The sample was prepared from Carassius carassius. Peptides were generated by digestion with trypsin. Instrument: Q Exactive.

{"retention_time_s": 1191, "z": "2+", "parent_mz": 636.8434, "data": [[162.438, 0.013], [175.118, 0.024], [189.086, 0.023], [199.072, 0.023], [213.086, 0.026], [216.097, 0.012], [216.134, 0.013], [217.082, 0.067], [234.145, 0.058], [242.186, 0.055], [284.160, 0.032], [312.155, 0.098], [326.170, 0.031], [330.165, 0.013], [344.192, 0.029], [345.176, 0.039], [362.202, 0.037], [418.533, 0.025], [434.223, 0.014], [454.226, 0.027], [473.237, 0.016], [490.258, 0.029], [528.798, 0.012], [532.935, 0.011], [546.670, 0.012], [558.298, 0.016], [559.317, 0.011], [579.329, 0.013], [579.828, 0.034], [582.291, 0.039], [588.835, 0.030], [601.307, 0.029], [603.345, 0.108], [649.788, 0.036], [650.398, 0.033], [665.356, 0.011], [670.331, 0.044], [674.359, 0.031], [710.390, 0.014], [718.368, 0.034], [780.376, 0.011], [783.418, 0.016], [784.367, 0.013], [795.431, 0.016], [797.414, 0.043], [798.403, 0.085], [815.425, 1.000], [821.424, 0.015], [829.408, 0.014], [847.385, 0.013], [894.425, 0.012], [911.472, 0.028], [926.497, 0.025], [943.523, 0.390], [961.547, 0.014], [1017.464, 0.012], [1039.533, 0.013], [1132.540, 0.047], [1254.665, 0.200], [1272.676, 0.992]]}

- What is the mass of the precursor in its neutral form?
  Neutral mass = 2 × (m/z − 1.00728) = 1271.672 Da.

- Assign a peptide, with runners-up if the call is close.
  DTIKPDIQQSK 99%

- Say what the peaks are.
  189.086 a2; 199.072 b2-18; 213.086 internal PD; 216.097 internal QS; 216.134 y2-18; 217.082 b2; 234.145 y2; 242.186 internal IK; 312.155 b3-18; 326.170 internal PDI; 330.165 b3; 344.192 y3-18; 345.176 y3-17; 362.202 y3; 454.226 internal PDIQ; 473.237 y4-17; 490.258 y4; 528.798 y9^2; 579.329 y10^2; 603.345 y5; 670.331 b6; 718.368 y6; 783.418 b7; 797.414 y7-18; 798.403 y7-17; 815.425 y7; 911.472 b8; 926.497 y8-17; 943.523 y8; 1039.533 b9; 1272.676 precursor